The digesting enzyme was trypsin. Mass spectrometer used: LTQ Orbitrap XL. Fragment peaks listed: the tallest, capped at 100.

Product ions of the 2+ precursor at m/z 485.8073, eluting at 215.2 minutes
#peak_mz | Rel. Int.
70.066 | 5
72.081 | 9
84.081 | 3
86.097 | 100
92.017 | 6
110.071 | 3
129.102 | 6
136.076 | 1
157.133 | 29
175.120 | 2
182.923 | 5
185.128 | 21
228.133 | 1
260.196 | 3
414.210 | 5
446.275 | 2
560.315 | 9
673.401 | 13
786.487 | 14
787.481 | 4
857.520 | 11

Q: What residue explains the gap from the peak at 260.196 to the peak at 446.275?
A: The gap comes to 186.079. The residue that fits is tryptophan (W), residue mass 186.079.

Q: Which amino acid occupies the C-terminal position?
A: Lysine, i.e. K.

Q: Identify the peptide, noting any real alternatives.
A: LAILNWLK (prob. 0.99)

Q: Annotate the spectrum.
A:
y2 260.196
y3 446.275
y4 560.315
y5 673.401
y6 786.487
y7 857.520
b2 185.128
y1-H2O 129.102
a2 157.133
int. LN 228.133
int. LNW 414.210
K-NH3 immonium 84.081
L/I immonium 86.097

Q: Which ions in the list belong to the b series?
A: b2.

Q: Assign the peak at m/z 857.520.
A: Ion y7 is the peak at m/z 857.520: the last 7 residues (AILNWLK), charge 1+.

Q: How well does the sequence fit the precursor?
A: The error is -1.1 ppm relative to the theoretical m/z of 485.8078.